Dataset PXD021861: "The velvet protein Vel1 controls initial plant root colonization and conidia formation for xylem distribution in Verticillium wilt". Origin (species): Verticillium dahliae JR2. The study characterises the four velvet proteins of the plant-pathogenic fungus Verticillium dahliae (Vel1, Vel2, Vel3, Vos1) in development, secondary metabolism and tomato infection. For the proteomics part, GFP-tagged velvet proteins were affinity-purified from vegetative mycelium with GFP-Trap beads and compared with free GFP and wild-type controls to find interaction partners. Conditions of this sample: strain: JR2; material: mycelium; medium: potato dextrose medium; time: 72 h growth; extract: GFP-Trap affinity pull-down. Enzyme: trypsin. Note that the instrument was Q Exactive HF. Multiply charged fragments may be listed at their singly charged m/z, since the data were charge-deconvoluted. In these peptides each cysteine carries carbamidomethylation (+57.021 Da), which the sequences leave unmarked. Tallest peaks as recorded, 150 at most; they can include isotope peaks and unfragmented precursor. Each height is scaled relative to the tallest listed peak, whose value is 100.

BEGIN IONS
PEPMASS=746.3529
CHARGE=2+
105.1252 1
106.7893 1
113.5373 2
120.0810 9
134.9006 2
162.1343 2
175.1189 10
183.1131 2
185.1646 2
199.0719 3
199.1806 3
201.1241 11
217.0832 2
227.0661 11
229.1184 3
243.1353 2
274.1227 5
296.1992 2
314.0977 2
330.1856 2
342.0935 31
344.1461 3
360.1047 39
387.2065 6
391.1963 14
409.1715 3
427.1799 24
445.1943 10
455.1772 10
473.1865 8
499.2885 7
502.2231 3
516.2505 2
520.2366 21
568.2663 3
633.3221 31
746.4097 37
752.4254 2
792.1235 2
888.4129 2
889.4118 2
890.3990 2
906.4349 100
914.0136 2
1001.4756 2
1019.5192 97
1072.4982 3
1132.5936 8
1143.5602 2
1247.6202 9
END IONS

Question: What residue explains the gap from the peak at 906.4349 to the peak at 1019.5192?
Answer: Gap: 113.0843 | Match: leucine or isoleucine (L/I) | Residue mass: 113.0841

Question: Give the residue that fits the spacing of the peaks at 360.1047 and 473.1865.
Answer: Measured gap 113.0818 versus residue mass 113.0841: a match to leucine or isoleucine (L/I).

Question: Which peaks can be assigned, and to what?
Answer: y1 175.1189, y3 391.1963, y4 520.2366, y5 633.3221, y7 906.4349, y8 1019.5192, y9 1132.5936, y10 1247.6202, b3 360.1047, b4 473.1865, y4-H2O 502.2231, y7-H2O 888.4129, y7-NH3 889.4118, b2-H2O 227.0661, b3-H2O 342.0935, b4-H2O 455.1772, b5-H2O 568.2663, a2 217.0832, a4 445.1943, internal DI-CO 201.1241, internal DI 229.1184, internal LE 243.1353, internal LC 274.1227, internal DDI 344.1461, internal ILC 387.2065, internal CLLE 516.2505

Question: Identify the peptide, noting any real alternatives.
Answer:
* EDDILCLLESER [99%]

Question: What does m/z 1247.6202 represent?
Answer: The identity of the m/z 1247.6202 peak is y10: the last 10 residues (DILCLLESER), charge 1+.

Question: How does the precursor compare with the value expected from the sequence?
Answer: The expected m/z is 746.3534, making the error -0.7 ppm.

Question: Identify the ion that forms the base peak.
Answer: m/z 906.4349 is y7: the last 7 residues (CLLESER), charge 1+.